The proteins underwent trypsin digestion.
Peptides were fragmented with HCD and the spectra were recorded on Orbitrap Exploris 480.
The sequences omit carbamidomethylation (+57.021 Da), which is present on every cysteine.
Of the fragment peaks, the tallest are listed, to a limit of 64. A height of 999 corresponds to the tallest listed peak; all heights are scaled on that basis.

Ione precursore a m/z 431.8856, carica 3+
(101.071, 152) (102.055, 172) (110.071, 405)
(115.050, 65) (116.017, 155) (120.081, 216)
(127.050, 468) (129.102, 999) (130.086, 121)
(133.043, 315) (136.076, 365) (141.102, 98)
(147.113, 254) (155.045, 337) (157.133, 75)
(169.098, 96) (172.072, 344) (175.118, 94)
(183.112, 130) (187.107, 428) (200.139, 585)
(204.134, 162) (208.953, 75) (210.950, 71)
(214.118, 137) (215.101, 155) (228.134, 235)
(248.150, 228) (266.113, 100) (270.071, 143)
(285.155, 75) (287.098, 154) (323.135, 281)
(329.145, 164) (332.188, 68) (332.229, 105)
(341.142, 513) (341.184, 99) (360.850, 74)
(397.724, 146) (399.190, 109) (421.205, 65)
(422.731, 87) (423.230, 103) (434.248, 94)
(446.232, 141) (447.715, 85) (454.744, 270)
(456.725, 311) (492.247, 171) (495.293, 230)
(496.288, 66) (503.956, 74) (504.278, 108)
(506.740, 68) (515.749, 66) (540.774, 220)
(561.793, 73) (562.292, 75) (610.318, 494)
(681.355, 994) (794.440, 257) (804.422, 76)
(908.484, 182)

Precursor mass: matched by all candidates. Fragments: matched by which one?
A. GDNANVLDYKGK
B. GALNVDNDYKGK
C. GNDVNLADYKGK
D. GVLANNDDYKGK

Answer C: GNDVNLADYKGK. The b and y ions that match come to 8 for A, 6 for B, 16 for C and 6 for D.

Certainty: 0.99
Marked peaks: [(129.102, "y1-H2O"), (130.086, "y1-NH3"), (136.076, "imm Y"), (147.113, "y1"), (155.045, "b2-NH3"), (172.072, "b2"), (187.107, "y2-NH3"), (200.139, "int(NL-CO)"), (204.134, "y2"), (214.118, "int(VN)"), (215.101, "int(DV)"), (228.134, "int(NL)"), (248.150, "y4²⁺"), (270.071, "b3-NH3"), (287.098, "b3"), (329.145, "int(NDV)"), (332.229, "y3"), (341.184, "y6²⁺"), (397.724, "y7²⁺"), (446.232, "y8-NH3²⁺"), (454.744, "y8²⁺"), (495.293, "y4"), (504.278, "y9²⁺"), (561.793, "y10²⁺"), (562.292, "y10²⁺ 13C"), (610.318, "y5"), (681.355, "y6"), (794.440, "y7"), (908.484, "y8")]